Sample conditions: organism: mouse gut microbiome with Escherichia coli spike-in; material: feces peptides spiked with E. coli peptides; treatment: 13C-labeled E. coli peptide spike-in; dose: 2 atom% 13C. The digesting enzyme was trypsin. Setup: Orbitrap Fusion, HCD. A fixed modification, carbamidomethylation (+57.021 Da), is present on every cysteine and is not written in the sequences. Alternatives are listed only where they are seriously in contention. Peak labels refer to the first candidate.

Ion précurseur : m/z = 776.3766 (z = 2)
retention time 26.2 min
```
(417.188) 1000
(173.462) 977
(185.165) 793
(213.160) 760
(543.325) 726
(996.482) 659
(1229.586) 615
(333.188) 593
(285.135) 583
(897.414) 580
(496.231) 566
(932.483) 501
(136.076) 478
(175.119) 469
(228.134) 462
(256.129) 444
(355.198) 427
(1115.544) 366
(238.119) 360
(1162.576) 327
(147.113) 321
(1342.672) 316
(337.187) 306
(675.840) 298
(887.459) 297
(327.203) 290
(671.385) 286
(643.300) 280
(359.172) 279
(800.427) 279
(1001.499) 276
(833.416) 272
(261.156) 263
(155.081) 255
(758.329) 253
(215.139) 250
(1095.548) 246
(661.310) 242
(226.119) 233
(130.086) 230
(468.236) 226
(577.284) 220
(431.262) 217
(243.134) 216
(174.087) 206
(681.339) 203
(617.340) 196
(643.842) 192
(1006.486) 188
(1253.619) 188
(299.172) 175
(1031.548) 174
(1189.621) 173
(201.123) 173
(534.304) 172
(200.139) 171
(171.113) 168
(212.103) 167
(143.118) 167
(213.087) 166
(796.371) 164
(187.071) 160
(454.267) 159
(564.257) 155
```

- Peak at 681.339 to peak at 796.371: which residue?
  The distance between the peaks is 115.032, which fits the residue mass of aspartate (D), 115.027.

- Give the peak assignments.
  175.119 y1 +R | 534.304 y4 +PVY | 681.339 y5 +M[Oxidation] | 796.371 y6 +D | 897.414 y7 +T | 996.482 y8 +V | 1095.548 y9 +V | 1253.619 y11 +GT | 675.840 y12^2+ +P | 617.340 y5-64 | 833.416 y7-64 | 932.483 y8-64 | 1031.548 y9-64 | 1189.621 y11-64 | 643.842 y12-64^2+ | 174.087 a2 | 136.076 immonium Y

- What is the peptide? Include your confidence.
  NSPGTVVTDM[Oxidation]PVYR
Confidence in the match: 0.99
Not ruled out: none in contention

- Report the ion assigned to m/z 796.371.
  The peak at m/z 796.371 comes from y6, that is, the last 6 residues (DMPVYR), charge 1+.